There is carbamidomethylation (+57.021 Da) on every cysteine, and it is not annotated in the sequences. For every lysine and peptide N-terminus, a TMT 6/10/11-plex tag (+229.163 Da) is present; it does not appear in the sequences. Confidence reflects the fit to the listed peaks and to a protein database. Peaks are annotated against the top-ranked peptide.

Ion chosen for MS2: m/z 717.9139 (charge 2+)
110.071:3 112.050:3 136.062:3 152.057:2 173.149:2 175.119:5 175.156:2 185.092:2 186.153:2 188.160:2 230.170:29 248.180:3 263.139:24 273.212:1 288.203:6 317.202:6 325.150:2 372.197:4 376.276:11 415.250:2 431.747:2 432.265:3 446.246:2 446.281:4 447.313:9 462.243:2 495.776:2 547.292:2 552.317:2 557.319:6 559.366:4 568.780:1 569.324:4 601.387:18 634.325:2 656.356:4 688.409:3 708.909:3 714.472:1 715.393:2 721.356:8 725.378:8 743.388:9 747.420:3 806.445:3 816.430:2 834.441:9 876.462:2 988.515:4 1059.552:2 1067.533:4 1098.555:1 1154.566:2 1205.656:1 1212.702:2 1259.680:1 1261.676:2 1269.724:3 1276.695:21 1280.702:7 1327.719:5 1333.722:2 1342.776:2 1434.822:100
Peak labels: 376.276 y1, 601.387 y3, 714.472 y4, 317.202 b1, 446.246 b2, 547.292 b3, 634.325 b4, 721.356 b5, 834.441 b6, 1059.552 b8, 816.430 b6-H2O, 806.445 a6, 708.909 prec-H2O^2, 1434.822 prec, 230.170 cleaved tag
Candidate peptides:
1. SETSSLPQK: 0.99
Modified residues: only the fixed ones
Molecular formula: C56[13C]8H109N13[15N]2O21
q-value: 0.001

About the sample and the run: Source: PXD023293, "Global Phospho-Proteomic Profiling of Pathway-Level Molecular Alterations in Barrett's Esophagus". The origin of the sample is Homo sapiens. Sample conditions: material: esophageal biopsy; multiplexed: Barrett's esophagus, paired adjacent normal and non-Barrett's control biopsies. Cleavage enzyme: trypsin. The peptides were measured on Q Exactive HF-X. Peaks come from MaxQuant's processed lists, in which most multiply charged fragments are given as 1+.